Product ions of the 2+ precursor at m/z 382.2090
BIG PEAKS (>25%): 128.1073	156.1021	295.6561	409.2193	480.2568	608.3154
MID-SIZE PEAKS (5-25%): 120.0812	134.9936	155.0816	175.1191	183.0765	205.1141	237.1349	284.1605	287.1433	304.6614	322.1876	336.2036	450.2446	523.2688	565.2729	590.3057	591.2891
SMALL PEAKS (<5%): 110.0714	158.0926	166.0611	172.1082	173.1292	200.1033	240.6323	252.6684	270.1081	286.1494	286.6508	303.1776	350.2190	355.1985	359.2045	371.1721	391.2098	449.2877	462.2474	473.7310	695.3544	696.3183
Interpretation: (+42.01)-IQASFR
Estimated confidence: 0.70
Next best: (+42.01)-LQASFR (prob. 0.25)
The I/L forms fit the peaks equally well.
Fragment matches under the best match:
| m/z | ion |
|---|---|
| 120.0812 | imm(F) |
| 128.1073 | a1 |
| 156.1021 | b1 |
| 158.0926 | y1-NH3 |
| 172.1082 | internal QA-CO |
| 175.1191 | y1 |
| 200.1033 | internal QA |
| 240.6323 | y4 2+ |
| 284.1605 | b2 |
| 295.6561 | y5-H2O 2+ |
| 304.6614 | y5 2+ |
| 322.1876 | y2 |
| 355.1985 | b3 |
| 391.2098 | y3-H2O |
| 409.2193 | y3 |
| 462.2474 | y4-H2O |
| 480.2568 | y4 |
| 590.3057 | y5-H2O |
| 591.2891 | y5-NH3 |
| 608.3154 | y5 |

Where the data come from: The origin of the sample is Homo sapiens. The proteins were cleaved with trypsin. Peptides were fragmented with HCD.